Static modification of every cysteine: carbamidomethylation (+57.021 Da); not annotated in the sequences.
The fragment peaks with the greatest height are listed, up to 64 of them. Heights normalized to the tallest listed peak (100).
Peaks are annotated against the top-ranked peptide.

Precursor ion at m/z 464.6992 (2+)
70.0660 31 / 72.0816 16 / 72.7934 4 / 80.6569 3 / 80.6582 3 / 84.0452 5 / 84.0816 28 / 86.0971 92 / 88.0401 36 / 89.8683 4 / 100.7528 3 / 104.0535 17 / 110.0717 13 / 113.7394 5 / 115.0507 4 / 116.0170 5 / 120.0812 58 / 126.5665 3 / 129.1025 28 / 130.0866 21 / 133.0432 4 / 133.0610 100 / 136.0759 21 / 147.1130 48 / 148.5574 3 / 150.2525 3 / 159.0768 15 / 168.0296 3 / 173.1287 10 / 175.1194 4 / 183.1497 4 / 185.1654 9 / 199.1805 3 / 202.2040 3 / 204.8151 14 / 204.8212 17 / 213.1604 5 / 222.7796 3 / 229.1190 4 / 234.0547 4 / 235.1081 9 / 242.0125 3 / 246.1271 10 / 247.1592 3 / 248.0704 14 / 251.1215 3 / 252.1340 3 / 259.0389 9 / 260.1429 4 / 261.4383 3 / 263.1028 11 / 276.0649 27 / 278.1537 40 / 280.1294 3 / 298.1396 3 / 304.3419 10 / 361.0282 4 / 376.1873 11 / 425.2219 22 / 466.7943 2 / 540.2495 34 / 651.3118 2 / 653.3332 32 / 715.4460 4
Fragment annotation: 86.0971 [immonium L/I], 120.0812 [immonium F], 147.1130 [y1], 278.1537 [y2], 88.0401 [a1], 540.2495 [y4], 653.3332 [y5], 84.0816 [immonium K-17], 129.1025 [y1-18], 276.0649 [b2], 425.2219 [y3], 130.0866 [y1-17], 104.0535 [immonium M], 248.0704 [a2], 263.1028 [int. DF], 376.1873 [int. IDF], 235.1081 [int. DF-28], 229.1190 [int. ID], 133.0432 [immonium C(cam)], 260.1429 [y2-18]
Peptide: DCIDFMK [confident, 98%]
Matched intensity: 59% | Bonds covered: 5 of 6 | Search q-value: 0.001 | Neutral mass: 927.384 Da

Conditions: The sample was digested using trypsin. Mass spectrometer: Q Exactive.